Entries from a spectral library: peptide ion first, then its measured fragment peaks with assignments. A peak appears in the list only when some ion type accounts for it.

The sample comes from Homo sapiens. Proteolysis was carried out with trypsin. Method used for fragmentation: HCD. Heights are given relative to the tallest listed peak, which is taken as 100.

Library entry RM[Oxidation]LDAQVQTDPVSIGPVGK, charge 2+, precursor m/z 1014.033
127.087	5	int GP-CO
129.102	6	y1-H2O
147.113	4	y1
155.081	10	int GP
169.133	16	int PV-CO
186.124	9	y2-H2O
197.128	7	int PV
204.134	46	y2
254.150	8	int GPV
266.150	9	int PVS-H2O
284.160	7	int PVS
311.172	5	int GPVG
382.245	5	y4-H2O
400.255	46	y4
454.265	5	int PVSIG
457.276	100	y5
468.255	20	b4-CH4SO
532.255	12	b4
570.360	17	y6
627.795	4	b11-NH3^2
636.304	8	b11^2
657.392	27	y7
731.348	7	b6
766.420	6	b7-CH4SO
802.419	5	a7
830.417	10	b7
853.513	45	y9
894.480	7	b8-CH4SO
958.469	8	b8
968.537	6	y10
982.033	50	precursor-CH4SO^2
1110.552	69	b10-CH4SO
1174.550	44	b10
1306.673	15	b12-CH4SO
1370.668	8	b12
1393.701	10	b13-CH4SO
1478.794	15	y15-NH3
1506.785	13	b14-CH4SO
1563.808	19	b15-CH4SO
Confidence in the match: 0.99